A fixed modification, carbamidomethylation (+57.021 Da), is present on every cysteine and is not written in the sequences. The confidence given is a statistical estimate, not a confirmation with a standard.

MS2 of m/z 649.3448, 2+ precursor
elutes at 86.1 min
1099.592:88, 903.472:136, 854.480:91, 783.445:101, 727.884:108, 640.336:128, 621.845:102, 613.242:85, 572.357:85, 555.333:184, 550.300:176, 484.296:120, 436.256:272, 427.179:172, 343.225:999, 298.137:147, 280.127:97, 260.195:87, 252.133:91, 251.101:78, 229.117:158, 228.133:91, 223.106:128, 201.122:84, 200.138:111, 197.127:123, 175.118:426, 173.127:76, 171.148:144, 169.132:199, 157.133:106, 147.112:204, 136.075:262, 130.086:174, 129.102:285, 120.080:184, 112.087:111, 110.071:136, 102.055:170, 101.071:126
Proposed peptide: [Gln->pyro-Glu]-QSVEADIAGLRR - 0.90
Formula: C54H92N18O19; Monoisotopic mass: 1296.6786 Da; Precursor error: -2.7 ppm; Explained intensity: 53%; Backbone bonds with an ion: 5 of 11; Neutral mass: 1296.675 Da
Annotated peaks: 101.07 [Imm-Q] | 102.06 [Imm-E] | 112.09 [Imm-R-NH3] | 175.12 [y1] | 201.12 [internal VE-CO] | 229.12 [internal VE] | 280.13 [b3-H2O] | 298.14 [b3] | 343.23 [y6++] | 427.18 [b4] | 436.26 [y8++] | 484.30 [y4-NH3] | 555.33 [y5-NH3] | 572.36 [y5] | 613.24 [b6] | 640.34 [prec-H2O++] | 783.45 [y7-NH3] | 854.48 [y8-NH3]

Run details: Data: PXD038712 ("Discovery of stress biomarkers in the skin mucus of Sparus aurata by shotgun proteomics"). Species of origin: Sparus aurata. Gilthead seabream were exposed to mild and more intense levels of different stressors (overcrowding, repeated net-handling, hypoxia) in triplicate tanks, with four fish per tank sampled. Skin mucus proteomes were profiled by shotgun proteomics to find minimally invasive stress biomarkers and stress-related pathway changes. Recorded for this sample: material: skin mucus; treatment: hypoxia. The digesting enzyme was trypsin. The instrument in this experiment was Q Exactive.